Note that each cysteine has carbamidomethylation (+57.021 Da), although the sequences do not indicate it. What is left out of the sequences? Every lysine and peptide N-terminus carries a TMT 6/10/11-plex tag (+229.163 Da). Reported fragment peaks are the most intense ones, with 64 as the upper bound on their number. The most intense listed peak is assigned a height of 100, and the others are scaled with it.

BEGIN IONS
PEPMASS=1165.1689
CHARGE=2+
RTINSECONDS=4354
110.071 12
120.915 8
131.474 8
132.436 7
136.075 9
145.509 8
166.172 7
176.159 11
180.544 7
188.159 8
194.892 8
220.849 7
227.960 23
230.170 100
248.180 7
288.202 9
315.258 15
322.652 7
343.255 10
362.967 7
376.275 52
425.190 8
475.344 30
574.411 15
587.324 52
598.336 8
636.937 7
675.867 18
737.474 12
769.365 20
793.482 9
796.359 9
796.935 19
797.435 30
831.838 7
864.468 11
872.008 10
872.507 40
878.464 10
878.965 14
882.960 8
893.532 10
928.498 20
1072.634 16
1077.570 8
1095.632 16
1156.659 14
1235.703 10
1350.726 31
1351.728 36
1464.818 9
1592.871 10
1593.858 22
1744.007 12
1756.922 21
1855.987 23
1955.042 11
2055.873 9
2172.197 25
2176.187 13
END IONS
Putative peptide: LEDQKYDLEYVVK [0.99]
Theoretical neutral mass: 2328.3185 Da
Precursor mass error: +2.0 ppm
Explained intensity: 52%
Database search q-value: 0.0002
Measured neutral mass: 2328.323 Da
Residues whose order the peaks leave open: E2-D3, Q4-K5, L8-E9
Annotation:
230.170: whole tag
376.275: y1
587.324: b3
1351.728: b7 iso1
1350.726: b7
475.344: y2
797.435: b9^2 iso1
796.935: b9^2
675.867: b7^2
1072.634: b5
574.411: y3
315.258: a1
878.965: b10^2 iso1
1156.659: prec-NH3^2
737.474: y4
878.464: b10^2
343.255: b1
872.008: y10^2
1235.703: b6
1592.871: b9
136.075: Y immonium

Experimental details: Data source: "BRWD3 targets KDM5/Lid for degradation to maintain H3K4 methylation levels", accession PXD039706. Biological source: Drosophila melanogaster. Sample conditions: material: embryos; time: 18-24 h after egg laying; extract: anti-HA immunoprecipitation; mixed conditions: BRWD3-HA IP and Oregon-R control IP, 3 replicates each. Peptides were produced with trypsin as the protease. Which instrument and fragmentation? Orbitrap Fusion and HCD.